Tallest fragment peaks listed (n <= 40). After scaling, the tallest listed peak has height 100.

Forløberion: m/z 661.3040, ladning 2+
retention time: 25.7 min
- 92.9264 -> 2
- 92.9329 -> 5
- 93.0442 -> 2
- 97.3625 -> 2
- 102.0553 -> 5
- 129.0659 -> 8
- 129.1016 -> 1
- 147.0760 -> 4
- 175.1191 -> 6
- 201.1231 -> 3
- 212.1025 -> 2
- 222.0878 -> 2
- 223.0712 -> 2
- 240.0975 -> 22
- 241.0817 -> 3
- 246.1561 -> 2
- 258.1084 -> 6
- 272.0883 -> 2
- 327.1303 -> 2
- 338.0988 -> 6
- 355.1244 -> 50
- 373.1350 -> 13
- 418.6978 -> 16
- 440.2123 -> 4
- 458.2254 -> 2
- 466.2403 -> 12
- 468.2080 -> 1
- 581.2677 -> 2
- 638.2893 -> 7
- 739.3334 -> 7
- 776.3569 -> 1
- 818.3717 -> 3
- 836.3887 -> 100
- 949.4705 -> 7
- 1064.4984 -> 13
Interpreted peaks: a1 = 102.06 | y1 = 175.12 | b2-H2O = 240.10 | b2-NH3 = 241.08 | y2 = 246.16 | b2 = 258.11 | b3-H2O = 355.12 | b3 = 373.14 | y8++ = 418.70 | y4 = 466.24 | b4-H2O = 468.21 | y5 = 581.27 | y6 = 638.29 | y7 = 739.33 | y8-H2O = 818.37 | y8 = 836.39 | y9 = 949.47 | y10 = 1064.50
Peptide call: EQDLPTGDGYAR, 99%
Elemental formula: C55H84N16O22 | Precursor mass error: -0.9 ppm | Intensity explained: 84% | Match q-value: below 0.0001 | Protein match: Zinc metalloprotease (Pden_3998, A1B970) | Species: Paracoccus denitrificans | Neutral mass: 1320.593 Da | Order taken from the database: E1-Q2, G9-Y10

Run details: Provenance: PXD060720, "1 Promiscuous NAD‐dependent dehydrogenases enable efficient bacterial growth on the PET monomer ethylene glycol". Sampled organism(s): Paracoccus denitrificans SD1. Sample details: material: cells. Digest: trypsin. Recorded with HCD fragmentation (instrument: Orbitrap Exploris 480).